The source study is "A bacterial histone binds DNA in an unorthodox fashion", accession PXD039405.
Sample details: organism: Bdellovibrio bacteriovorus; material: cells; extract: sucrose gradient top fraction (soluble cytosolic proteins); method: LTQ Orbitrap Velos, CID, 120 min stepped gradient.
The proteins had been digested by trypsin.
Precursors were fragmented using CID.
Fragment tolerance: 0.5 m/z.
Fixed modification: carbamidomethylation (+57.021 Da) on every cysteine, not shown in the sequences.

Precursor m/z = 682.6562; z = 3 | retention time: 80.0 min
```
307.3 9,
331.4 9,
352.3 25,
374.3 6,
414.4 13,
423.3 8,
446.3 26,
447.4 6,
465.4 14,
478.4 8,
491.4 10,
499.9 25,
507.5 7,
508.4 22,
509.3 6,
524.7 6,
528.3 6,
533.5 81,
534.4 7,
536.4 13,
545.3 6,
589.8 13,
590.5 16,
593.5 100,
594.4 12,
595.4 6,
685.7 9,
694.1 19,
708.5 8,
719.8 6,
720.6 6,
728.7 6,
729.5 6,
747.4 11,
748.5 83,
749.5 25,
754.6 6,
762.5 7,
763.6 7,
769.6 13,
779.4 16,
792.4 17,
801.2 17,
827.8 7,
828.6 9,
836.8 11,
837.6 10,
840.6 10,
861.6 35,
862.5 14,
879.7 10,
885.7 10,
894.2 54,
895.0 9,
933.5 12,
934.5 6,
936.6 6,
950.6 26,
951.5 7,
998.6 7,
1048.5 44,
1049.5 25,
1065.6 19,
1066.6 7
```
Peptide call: RSSDVDSWDHLASSENIK
Confidence: 99%
Modifications: none
Molecular formula: C85H132N26O33
Theoretical neutral mass: 2044.9450 Da
Share of listed intensity explained: 55%
Bond coverage: 12 of 17
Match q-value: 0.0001
Protein match: Uncharacterized protein (Bd2680, Q6MJT8)
Neutral mass: 2044.947 Da
Order taken from the database: R1-D4, A12-S13, S14-E15
Peaks accounted for:
374.3	y3
446.3	b4
447.4	b4 M+1
499.9	y9++
528.3	b5-NH3
545.3	b5
590.5	y5
593.5	b10++
694.1	y12++
747.4	b7
748.5	y7
749.5	y7 M+1
801.2	y14++
836.8	b15++
861.6	y8
862.5	y8 M+1
894.2	b16++
933.5	b8
934.5	b8 M+1
936.6	y17-H2O++
950.6	b17++
998.6	y9
1048.5	b9
1049.5	b9 M+1